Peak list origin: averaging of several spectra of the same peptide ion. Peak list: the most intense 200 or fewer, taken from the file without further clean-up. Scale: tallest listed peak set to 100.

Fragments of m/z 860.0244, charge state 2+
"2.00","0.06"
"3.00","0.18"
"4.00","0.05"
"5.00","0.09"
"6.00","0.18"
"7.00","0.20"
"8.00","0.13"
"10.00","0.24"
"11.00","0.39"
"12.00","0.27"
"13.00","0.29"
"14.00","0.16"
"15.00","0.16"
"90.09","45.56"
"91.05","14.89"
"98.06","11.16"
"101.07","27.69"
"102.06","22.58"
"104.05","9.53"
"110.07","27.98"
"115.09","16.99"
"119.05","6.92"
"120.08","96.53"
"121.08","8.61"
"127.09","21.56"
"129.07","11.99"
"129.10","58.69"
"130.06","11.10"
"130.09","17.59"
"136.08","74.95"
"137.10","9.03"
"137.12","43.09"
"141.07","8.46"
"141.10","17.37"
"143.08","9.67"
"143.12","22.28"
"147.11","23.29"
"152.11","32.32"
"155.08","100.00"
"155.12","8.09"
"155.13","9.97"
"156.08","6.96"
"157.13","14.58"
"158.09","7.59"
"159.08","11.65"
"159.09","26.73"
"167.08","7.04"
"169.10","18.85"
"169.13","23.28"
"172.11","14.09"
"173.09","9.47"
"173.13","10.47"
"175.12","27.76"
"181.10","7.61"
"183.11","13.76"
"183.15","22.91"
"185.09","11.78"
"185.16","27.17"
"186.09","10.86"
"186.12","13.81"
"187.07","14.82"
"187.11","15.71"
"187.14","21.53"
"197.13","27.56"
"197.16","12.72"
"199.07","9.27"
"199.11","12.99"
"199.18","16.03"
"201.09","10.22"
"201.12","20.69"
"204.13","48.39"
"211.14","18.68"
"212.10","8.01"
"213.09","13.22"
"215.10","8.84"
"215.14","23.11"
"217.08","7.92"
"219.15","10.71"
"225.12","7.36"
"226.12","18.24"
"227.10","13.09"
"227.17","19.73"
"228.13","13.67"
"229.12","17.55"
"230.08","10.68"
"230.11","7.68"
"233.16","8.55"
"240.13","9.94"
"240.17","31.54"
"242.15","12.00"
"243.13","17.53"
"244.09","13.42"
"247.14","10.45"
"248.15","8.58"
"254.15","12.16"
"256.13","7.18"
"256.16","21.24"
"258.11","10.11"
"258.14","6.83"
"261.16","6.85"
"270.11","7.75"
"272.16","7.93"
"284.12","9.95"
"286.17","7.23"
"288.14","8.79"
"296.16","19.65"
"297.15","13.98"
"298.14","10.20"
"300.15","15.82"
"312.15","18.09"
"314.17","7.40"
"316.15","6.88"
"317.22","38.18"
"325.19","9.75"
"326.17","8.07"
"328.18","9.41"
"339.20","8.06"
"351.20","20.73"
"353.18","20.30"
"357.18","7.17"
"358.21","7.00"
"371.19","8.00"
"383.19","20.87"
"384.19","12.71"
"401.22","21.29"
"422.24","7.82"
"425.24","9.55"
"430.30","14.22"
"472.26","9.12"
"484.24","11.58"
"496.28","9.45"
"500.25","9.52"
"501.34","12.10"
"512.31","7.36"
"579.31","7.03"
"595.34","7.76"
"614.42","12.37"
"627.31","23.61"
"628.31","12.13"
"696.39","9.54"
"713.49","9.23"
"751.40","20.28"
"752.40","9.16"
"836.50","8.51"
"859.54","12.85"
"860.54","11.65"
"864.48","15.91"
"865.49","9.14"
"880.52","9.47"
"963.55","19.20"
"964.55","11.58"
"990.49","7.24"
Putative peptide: AAPGITAK(cr)DIVLAIIGK
Match probability: 90%
Mods: crotonylation on K8
Formula: C80H139N19O22
Explained intensity: 14%
Backbone bonds with an ion: 10 of 16
Source protein: 3-isopropylmalate dehydratase large subunit (leuC, P0A6A6)
Residues: 174-190
Species: Escherichia coli
Order not shown by the fragments: I5-I10
Labelled peaks: 115.09: a2, 129.10: y1-18, 130.09: y1-17, 143.08: b2, 147.11: y1, 186.12: y2-18, 187.11: y2-17, 204.13: y2, 240.13: b3, 297.15: b4, 317.22: y3, 430.30: y4, 501.34: y5, 614.42: y6, 713.49: y7

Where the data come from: Species: Escherichia coli. Fragmentation type: HCD.